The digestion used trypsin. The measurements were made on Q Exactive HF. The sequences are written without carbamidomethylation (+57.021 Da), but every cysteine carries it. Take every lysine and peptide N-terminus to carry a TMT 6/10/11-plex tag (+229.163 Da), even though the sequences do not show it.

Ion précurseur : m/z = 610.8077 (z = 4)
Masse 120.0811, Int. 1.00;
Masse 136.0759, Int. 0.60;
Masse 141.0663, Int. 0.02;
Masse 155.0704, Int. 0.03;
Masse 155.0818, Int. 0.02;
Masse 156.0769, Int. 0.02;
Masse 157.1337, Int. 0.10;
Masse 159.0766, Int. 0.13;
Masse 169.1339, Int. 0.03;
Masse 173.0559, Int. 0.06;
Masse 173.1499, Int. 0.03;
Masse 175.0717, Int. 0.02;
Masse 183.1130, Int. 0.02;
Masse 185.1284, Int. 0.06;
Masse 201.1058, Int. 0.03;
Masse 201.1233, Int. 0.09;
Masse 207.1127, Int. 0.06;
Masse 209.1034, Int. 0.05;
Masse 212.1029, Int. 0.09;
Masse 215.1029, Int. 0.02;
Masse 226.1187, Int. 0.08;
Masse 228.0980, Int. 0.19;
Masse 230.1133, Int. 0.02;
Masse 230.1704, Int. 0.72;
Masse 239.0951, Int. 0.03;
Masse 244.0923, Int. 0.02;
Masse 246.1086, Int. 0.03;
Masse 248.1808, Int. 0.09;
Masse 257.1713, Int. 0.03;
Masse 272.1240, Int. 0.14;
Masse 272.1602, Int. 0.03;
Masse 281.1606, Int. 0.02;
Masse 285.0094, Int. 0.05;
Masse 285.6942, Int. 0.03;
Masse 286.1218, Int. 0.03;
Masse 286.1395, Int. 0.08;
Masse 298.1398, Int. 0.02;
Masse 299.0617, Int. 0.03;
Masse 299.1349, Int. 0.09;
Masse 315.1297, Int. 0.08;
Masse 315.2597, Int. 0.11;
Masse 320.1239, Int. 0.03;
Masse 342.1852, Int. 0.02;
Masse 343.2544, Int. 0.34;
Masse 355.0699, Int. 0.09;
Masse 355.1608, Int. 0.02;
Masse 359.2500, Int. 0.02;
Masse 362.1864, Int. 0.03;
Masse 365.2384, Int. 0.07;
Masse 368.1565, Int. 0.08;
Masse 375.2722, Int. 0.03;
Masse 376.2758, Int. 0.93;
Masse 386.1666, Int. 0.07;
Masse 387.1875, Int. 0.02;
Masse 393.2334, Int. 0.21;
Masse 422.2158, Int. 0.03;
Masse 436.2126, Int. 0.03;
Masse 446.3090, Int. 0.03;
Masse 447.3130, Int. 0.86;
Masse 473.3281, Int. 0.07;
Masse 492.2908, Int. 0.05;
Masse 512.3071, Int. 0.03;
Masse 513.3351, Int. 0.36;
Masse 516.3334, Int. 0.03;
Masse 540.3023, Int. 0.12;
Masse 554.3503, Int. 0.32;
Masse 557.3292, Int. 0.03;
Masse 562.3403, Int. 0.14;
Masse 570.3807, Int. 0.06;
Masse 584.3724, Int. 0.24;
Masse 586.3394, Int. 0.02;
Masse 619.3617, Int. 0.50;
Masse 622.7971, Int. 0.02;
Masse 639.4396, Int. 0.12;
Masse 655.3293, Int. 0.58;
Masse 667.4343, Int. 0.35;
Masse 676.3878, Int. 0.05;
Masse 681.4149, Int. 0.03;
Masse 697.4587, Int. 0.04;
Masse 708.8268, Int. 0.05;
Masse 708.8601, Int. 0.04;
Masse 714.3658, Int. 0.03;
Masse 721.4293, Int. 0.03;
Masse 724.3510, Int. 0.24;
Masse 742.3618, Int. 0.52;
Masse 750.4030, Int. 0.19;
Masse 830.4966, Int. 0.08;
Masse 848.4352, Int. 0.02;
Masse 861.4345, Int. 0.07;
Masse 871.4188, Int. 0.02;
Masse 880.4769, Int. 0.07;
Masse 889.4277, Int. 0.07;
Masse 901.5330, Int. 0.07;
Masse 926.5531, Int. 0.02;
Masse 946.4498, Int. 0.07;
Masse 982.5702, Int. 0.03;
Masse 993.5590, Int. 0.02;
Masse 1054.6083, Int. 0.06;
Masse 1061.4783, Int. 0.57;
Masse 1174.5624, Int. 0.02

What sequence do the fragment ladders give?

The precursor's neutral mass is 2439.202 Da, given m/z 610.8077 and charge 4+.

y series | from C-terminus | start H2O + H+ (19.018):
y1 376.2758: +357.2580 = K(+229.16)
y2 447.3130: +71.0372 = A
y3 562.3403: +115.0273 = perhaps D
y4 619.3617: +57.0214 = G
y5 750.4030: +131.0413 = M
From the last y ion up to MH+: 1689.81 = an unassigned stretch

Starting from a proton (1.007), the b series reads from the N-terminus:
b1 393.2334: +392.2261 = Y with the terminal +229.16
b2 540.3023: +147.0689 = F
b3 655.3293: +115.0270 = D
b4 742.3618: +87.0325 = S
b5 889.4277: +147.0659 = F
b6 946.4498: +57.0221 = G
b7 1061.4783: +115.0285 = D
b8 1174.5624: +113.0841 = L/I

Between the cleavages of b 1174.5624 and y 750.4030, by the precursor mass: 516.25 = an unassigned stretch

These steps get as far as YFDSFGDL[516.25 Da]MG[115.0273 Da]AK, leaving the gaps open. Read L as L or I.

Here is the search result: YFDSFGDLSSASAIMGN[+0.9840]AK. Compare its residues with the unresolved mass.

Gap 516.25 -> SSASAI (516.254)
Gap 115.0273 -> N[+0.9840] (115.027)
The peptide's calculated mass is 2439.203 Da.

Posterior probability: 99%
Fragment assignments: y1 at 376.2758 | y2 at 447.3130 | y3 at 562.3403 | y4 at 619.3617 | y5 at 750.4030 | b1 at 393.2334 | b2 at 540.3023 | b3 at 655.3293 | b4 at 742.3618 | b5 at 889.4277 | b6 at 946.4498 | b7 at 1061.4783 | b8 at 1174.5624 | y1-NH3 at 359.2500 | b4-H2O at 724.3510 | b5-H2O at 871.4188 | a1 at 365.2384 | a2 at 512.3071 | a4 at 714.3658 | a5 at 861.4345 | int SA-H2O at 141.0663 | int AI-CO at 157.1337 | int SA at 159.0766 | int GD at 173.0559 | int SS at 175.0717 | int LS-H2O at 183.1130 | int AI at 185.1284 | int LS at 201.1233 | int ASA-H2O at 212.1029 | int SSA-H2O at 228.0980 | int ASA at 230.1133 | int GN[+0.9840]A at 244.0923 | int SSA at 246.1086 | int SAI at 272.1602 | int GDL at 286.1395 | int FGD at 320.1239 | imm F at 120.0811 | imm Y at 136.0759 | tag ion at 230.1704